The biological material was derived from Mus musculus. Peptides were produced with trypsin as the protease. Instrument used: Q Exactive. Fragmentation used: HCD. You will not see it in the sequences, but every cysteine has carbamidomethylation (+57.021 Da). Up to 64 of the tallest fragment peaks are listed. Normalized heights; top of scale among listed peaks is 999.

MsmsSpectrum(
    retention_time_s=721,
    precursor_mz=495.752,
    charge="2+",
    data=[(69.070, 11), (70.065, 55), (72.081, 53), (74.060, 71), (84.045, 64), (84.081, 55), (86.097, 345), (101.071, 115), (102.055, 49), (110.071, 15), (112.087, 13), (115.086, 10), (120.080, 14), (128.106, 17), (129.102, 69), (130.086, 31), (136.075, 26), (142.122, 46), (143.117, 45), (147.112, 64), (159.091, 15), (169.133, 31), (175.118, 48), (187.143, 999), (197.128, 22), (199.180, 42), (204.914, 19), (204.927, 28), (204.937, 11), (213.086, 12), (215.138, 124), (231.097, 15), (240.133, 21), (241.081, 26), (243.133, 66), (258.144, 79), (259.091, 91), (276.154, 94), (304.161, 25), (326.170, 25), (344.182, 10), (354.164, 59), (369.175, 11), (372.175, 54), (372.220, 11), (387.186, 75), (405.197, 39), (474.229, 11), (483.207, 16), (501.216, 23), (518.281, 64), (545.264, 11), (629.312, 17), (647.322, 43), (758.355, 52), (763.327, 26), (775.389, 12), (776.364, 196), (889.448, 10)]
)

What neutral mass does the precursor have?
By the relation M = (m/z − 1.00728) × 2, M is 989.489 Da.

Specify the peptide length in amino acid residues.
8 amino acid residues.

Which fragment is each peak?
74.060 [a1] | 84.045 [imm. E-H2O] | 84.081 [imm. K-NH3] | 86.097 [imm. L/I] | 102.055 [imm. E] | 187.143 [a2] | 197.128 [b2-H2O] | 215.138 [b2] | 231.097 [EE-CO internal] | 241.081 [EE-H2O internal] | 243.133 [IE internal] | 258.144 [y2-H2O] | 259.091 [EE internal] | 276.154 [y2] | 326.170 [b3-H2O] | 344.182 [b3] | 354.164 [IEE-H2O internal] | 372.175 [IEE internal] | 387.186 [y3-H2O] | 405.197 [y3] | 501.216 [EELE internal] | 518.281 [y4] | 629.312 [y5-H2O] | 647.322 [y5] | 758.355 [y6-H2O] | 776.364 [y6] | 889.448 [y7]

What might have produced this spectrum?
TIEELEKE
Estimated confidence: 0.99

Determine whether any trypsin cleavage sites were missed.
1 in total, after K7.